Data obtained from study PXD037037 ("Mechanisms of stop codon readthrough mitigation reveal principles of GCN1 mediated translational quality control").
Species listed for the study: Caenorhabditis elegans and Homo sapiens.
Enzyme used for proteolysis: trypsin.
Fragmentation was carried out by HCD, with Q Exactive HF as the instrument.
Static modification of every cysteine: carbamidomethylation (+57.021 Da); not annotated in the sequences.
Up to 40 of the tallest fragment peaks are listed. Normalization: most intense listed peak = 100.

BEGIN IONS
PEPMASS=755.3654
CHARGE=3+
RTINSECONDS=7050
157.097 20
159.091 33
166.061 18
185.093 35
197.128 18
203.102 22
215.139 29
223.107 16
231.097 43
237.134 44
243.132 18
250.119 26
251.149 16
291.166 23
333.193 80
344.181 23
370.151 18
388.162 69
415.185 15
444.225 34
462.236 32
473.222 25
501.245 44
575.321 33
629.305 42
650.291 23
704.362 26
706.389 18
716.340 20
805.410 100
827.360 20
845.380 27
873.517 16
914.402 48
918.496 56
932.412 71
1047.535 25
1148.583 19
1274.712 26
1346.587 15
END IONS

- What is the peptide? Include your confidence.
    SYHLQSESPSTEITEIEWK	high

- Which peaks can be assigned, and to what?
  157.097 int. SP-CO | 159.091 imm(W) | 185.093 int. SP | 197.128 int. IT-H2O | 203.102 int. TE-CO | 215.139 int. IT | 223.107 a2 | 231.097 int. TE | 243.132 int. EI | 251.149 int. HL | 333.193 y2 | 344.181 int. TEI | 370.151 b3-H2O | 388.162 b3 | 415.185 int. PSTE | 444.225 y3-H2O | 462.236 y3 | 473.222 int. EITE | 501.245 b4 | 575.321 y4 | 629.305 b5 | 704.362 y5 | 716.340 b6 | 805.410 y6 | 845.380 b7 | 914.402 b8-H2O | 918.496 y7 | 932.412 b8 | 1047.535 y8 | 1148.583 y9 | 1346.587 b12

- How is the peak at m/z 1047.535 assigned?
  The ion at m/z 1047.535 is y8, corresponding to the last 8 residues (EITEIEWK), charge 1+.

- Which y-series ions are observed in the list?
  y2, y3, y4, y5, y6, y7, y8 and y9.